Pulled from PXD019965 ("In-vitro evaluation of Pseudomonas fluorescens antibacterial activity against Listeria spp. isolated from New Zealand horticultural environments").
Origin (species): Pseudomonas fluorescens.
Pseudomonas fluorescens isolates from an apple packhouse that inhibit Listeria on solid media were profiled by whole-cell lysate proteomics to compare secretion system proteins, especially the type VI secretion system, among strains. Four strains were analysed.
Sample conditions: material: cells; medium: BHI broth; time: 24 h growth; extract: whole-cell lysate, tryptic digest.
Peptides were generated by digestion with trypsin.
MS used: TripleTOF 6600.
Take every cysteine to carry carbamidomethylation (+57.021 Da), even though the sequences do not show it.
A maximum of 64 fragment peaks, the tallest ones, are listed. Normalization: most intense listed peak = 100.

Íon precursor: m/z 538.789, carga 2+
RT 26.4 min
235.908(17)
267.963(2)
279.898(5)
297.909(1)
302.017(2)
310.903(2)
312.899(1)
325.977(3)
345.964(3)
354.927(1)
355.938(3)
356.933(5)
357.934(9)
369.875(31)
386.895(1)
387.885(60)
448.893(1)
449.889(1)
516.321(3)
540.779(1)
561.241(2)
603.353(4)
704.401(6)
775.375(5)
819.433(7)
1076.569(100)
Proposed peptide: GSLDTSGVKGR
P(correct): 90%
Lower-ranked matches: none in contention
Modifications: none; Bond coverage: 4 of 10; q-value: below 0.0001; Protein: Small ribosomal subunit protein uS12 (rpsL, Q3K5Y3); Precursor neutral mass: 1075.563 Da
Assigned peaks: y5 516.321 | y6 +S 603.353 | y7 +T 704.401 | y8 +D 819.433 | parent 1076.569